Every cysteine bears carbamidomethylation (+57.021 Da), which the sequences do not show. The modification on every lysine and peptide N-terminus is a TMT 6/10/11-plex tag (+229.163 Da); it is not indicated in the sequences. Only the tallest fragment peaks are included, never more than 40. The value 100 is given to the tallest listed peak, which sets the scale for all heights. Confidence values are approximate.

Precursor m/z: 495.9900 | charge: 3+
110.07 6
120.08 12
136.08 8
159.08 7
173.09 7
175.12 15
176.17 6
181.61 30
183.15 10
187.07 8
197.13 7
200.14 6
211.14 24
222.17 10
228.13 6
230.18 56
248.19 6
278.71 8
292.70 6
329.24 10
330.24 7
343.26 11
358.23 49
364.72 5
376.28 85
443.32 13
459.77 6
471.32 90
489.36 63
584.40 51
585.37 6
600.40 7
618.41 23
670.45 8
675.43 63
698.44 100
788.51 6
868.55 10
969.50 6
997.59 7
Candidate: QIINIGELK (99%)
Modifications: only the fixed ones
Theoretical neutral mass: 1484.9332 Da
Precursor error: +10.1 ppm
Explained intensity: 71%
Backbone bonds with an ion: 8 of 8
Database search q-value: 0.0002
Protein's organism: Escherichia coli
Observed mass: 1484.948 Da
Peak annotations:
110.07 6 unassigned
120.08 12 unassigned
136.08 8 unassigned
159.08 7 int GE-CO
173.09 7 unassigned
175.12 15 unassigned
176.17 6 unassigned
181.61 30 unassigned
183.15 10 unassigned
187.07 8 int GE
197.13 7 unassigned
200.14 6 int IN-CO
211.14 24 unassigned
222.17 10 unassigned
228.13 6 int IN
230.18 56 unassigned
248.19 6 unassigned
278.71 8 unassigned
292.70 6 unassigned
329.24 10 unassigned
330.24 7 a_1
343.26 11 unassigned
358.23 49 b_1
364.72 5 unassigned
376.28 85 y_1
443.32 13 a_2
459.77 6 unassigned
471.32 90 b_2
489.36 63 y_2
584.40 51 b_3
585.37 6 unassigned
600.40 7 y_3-H2O
618.41 23 y_3
670.45 8 a_4
675.43 63 y_4
698.44 100 b_4
788.51 6 y_5
868.55 10 b_6
969.50 6 unassigned
997.59 7 b_7

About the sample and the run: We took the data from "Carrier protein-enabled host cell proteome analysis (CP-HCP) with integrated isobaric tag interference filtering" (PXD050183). The sample material stems from Escherichia coli. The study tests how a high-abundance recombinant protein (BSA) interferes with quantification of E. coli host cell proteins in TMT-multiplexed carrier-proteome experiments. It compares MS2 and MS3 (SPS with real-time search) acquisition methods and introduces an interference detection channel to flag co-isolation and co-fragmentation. The sample: strain: DH5-alpha; material: cell lysate digest; medium: LB broth. Peptides were produced with trypsin as the protease. Acquisition details: instrument Orbitrap Fusion, fragmentation HCD.